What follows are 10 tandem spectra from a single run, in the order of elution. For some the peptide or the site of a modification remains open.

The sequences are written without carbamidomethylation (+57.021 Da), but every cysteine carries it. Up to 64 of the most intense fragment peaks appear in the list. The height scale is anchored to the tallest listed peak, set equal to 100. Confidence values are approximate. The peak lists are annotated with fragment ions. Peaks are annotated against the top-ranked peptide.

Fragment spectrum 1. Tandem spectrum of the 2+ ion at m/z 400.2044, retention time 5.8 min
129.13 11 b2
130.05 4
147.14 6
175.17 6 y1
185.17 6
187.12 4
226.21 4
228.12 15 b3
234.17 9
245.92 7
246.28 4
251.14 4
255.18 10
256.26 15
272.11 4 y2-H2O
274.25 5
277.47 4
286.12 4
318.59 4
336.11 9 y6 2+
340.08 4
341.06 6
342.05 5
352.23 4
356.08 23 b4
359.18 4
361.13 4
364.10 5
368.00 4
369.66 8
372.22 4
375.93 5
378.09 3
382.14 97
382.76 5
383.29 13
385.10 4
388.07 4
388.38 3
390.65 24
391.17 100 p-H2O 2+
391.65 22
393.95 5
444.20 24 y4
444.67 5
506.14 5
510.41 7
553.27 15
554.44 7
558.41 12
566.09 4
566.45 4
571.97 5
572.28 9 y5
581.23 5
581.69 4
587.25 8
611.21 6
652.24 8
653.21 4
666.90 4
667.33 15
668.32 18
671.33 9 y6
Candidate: AGVQPGDR [moderate]

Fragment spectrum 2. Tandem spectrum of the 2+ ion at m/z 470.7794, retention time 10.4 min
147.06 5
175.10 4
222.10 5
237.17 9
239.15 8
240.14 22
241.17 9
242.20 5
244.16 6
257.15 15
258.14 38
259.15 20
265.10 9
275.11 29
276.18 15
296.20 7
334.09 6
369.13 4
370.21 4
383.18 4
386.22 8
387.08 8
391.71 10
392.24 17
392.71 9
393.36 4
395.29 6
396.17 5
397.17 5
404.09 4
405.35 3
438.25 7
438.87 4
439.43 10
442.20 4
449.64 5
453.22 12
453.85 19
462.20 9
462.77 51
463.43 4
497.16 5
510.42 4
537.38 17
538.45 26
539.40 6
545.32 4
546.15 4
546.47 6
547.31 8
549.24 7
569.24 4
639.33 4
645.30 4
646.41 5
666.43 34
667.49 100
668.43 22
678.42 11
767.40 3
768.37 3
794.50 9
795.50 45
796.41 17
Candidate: not identified

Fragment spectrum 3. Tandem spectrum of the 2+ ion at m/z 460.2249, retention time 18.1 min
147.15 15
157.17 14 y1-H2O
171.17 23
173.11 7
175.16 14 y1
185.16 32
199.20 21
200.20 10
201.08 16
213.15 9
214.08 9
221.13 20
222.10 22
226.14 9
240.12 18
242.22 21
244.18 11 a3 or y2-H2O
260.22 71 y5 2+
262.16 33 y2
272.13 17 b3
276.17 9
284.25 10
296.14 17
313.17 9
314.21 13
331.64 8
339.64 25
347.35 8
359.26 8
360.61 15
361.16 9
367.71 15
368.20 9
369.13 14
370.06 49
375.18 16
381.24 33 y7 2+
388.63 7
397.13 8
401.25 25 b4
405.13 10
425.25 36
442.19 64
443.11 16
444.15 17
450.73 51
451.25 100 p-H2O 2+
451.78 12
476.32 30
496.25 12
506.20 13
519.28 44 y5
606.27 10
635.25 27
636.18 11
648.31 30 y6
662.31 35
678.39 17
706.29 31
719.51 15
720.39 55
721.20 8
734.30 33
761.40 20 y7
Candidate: SALEGEASR [weak]

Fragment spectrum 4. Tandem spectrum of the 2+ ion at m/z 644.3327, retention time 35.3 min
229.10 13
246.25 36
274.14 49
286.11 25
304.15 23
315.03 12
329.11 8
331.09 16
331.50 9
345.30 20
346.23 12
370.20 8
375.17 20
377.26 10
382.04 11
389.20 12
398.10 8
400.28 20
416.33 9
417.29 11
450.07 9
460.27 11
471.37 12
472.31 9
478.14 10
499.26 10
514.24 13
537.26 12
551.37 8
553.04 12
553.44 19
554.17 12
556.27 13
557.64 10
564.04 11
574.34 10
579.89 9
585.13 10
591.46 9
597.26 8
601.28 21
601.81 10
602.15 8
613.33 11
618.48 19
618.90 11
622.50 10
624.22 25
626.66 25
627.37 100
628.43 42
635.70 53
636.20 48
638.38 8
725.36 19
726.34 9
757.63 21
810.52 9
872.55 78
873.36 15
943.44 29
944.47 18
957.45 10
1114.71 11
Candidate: no peptide assigned

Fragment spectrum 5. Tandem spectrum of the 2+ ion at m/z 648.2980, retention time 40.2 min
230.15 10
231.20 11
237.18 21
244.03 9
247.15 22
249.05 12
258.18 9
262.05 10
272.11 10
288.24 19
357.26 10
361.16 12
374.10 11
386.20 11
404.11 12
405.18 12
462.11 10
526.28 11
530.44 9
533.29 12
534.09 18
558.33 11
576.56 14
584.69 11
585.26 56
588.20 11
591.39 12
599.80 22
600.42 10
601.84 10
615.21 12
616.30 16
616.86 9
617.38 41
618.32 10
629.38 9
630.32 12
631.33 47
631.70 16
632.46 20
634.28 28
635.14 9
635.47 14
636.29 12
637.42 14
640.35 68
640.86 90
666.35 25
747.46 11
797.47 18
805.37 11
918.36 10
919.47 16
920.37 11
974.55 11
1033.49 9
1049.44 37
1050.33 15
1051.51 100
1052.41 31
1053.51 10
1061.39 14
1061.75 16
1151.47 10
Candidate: none found

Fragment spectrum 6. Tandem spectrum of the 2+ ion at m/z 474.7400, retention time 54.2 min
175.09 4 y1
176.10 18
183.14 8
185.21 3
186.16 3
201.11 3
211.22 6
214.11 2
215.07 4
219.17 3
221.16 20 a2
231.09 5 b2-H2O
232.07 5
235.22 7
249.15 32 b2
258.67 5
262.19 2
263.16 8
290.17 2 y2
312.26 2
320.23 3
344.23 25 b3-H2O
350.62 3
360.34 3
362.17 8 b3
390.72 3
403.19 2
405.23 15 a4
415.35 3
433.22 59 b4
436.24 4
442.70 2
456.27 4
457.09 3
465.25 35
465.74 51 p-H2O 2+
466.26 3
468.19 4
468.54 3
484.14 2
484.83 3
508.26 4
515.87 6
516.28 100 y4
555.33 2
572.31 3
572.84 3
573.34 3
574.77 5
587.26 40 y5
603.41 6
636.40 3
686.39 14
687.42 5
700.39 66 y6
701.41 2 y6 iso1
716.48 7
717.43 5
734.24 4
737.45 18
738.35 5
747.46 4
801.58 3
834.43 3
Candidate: FTLAPEDR [strong]

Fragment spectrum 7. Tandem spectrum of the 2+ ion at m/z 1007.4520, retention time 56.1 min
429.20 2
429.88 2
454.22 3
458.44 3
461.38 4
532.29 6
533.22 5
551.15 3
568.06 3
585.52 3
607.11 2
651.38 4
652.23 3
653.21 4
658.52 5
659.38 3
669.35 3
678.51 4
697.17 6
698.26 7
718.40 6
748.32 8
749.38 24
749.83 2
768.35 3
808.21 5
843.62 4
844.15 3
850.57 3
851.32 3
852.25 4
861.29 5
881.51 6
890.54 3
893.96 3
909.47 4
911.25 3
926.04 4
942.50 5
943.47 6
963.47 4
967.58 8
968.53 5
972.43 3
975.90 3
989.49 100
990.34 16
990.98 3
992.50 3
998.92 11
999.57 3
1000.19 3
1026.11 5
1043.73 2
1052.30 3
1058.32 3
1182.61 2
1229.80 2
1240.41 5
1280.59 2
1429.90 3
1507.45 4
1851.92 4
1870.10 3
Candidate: no confident match

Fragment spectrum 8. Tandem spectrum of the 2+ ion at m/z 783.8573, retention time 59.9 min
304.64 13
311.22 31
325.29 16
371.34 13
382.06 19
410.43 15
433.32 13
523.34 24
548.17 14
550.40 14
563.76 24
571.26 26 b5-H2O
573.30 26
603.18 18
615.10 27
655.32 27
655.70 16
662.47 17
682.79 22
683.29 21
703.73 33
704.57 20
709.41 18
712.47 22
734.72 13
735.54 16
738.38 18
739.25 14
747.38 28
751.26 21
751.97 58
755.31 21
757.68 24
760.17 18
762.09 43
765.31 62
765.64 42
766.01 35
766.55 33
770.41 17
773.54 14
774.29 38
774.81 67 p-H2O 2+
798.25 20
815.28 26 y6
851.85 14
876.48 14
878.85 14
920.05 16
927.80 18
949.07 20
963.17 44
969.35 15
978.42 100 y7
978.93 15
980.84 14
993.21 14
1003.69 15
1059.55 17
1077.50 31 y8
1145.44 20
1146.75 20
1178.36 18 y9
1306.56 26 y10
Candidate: YPQTVYTQYM(ox)EK [weak]

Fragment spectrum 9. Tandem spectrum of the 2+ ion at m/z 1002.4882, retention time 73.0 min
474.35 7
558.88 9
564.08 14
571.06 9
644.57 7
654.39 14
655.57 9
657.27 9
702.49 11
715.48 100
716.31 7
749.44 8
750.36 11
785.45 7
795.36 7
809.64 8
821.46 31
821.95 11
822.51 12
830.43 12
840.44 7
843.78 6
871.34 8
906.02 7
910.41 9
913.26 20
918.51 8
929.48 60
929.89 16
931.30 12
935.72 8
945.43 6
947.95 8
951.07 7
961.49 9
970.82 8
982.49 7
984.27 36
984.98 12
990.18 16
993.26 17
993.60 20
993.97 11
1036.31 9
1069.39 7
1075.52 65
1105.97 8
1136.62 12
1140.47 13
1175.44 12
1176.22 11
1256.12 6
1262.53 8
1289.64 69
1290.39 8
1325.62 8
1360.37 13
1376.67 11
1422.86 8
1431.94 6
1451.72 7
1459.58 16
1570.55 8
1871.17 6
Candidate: not identified

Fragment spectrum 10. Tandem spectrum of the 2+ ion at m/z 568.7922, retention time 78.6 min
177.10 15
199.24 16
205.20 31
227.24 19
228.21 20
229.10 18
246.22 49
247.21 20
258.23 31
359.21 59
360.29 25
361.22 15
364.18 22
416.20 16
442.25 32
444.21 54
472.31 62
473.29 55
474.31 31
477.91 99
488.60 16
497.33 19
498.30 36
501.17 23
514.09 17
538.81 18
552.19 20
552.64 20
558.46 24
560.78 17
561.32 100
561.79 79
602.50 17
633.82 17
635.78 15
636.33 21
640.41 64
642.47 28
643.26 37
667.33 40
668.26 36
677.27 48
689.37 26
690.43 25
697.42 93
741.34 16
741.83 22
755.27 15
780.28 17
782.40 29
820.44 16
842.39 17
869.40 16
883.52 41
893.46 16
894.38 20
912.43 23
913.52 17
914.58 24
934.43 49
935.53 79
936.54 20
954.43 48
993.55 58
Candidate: no confident match

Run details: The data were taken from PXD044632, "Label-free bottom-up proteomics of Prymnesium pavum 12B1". Sample origin: Prymnesium parvum. Experimental condition: strain: 12B1; material: lyophilized cell pellet; extract: tryptic peptides (urea/SDS lysate). Digestion enzyme: trypsin. Recorded with CID fragmentation (instrument: Orbitrap Fusion). Low-resolution MS/MS; allow 0.5 m/z on fragment masses.